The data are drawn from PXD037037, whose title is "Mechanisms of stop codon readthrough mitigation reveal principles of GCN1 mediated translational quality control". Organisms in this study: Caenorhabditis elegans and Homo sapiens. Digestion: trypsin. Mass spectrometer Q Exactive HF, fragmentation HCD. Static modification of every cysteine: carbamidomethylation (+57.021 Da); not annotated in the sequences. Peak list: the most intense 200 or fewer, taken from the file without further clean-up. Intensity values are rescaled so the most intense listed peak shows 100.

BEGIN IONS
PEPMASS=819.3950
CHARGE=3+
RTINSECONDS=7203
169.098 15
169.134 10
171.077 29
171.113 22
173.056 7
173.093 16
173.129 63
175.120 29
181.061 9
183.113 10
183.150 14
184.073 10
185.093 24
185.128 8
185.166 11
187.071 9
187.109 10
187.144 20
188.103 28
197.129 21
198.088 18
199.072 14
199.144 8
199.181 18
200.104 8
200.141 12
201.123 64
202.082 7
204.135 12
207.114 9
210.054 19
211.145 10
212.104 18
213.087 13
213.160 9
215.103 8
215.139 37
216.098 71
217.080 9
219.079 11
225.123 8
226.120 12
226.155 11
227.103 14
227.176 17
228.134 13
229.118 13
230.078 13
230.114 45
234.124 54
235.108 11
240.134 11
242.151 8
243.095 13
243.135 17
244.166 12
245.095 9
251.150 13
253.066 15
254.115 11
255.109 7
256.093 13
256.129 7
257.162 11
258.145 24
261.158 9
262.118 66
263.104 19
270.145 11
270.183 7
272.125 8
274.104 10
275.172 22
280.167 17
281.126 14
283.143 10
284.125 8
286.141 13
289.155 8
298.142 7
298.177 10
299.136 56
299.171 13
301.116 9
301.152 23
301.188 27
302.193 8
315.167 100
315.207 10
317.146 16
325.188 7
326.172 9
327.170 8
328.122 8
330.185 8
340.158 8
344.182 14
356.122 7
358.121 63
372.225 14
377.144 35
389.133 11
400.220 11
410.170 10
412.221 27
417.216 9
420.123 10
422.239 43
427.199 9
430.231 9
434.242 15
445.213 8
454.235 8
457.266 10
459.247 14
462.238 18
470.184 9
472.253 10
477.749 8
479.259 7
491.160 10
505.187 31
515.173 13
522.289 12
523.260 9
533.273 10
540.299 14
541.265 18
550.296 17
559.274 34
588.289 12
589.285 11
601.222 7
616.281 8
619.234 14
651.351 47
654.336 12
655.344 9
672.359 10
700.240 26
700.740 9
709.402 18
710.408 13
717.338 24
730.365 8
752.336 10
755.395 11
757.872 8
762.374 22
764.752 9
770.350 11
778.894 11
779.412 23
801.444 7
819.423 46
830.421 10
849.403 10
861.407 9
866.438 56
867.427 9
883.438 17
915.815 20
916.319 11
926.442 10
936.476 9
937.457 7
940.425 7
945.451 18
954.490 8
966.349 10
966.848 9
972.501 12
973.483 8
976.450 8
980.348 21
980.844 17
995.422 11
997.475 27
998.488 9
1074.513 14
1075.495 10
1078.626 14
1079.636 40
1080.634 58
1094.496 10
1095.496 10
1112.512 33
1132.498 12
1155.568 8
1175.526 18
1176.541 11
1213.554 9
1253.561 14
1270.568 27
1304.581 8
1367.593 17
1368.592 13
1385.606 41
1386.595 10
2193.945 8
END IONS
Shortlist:
1) NTTIEITQAVDGTDMSQTQFQK [very strong, 99%]
Molecular formula: C102H166N28O40S
Calculated monoisotopic mass: 2455.1537 Da
Precursor mass error: +3.9 ppm
Intensity explained: 30%
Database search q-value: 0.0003
Protein match: Nucleolar protein 16 (CELE_F49E2.5, A0A4V0IKJ7)
Position in protein: 1151-1172
Neutral mass: 2455.163 Da
Fragment assignments:
b2: 216.10
b3-H2O: 299.14
y7: 866.44
y5: 651.35
y3: 422.24
y12: 1385.61
b5: 559.27
y9: 1112.51
a2: 188.10
y8: 997.48
y11: 1270.57
b4-H2O: 412.22
y2-NH3: 258.15
y6: 779.41
int TQA: 301.15
y6-NH3: 762.37
y2: 275.17
b2-H2O: 198.09
b5-H2O: 541.27
y12-H2O: 1367.59
y4: 550.30
b8-H2O: 883.44
b3: 317.15
b2-NH3: 199.07
int TIE: 344.18
y11-NH3: 1253.56
int QAV: 299.17
y12-H2O iso1: 1368.59
int DGT-H2O: 256.09
int AVD: 286.14
b9: 972.50
b6-H2O: 654.34
int DGTD: 389.13
b7-H2O: 755.40
y2-H2O: 257.16
int TQAV: 400.22
y7-NH3: 849.40
y4-NH3: 533.27
int DGT: 274.10
b6: 672.36
int TIEI: 457.27
y9-H2O: 1094.50
y9-H2O iso1: 1095.50
b4: 430.23
y5++: 326.17
y10: 1213.55
b6-H2O iso1: 655.34
a3: 289.16
int VDG: 272.13
b9-H2O: 954.49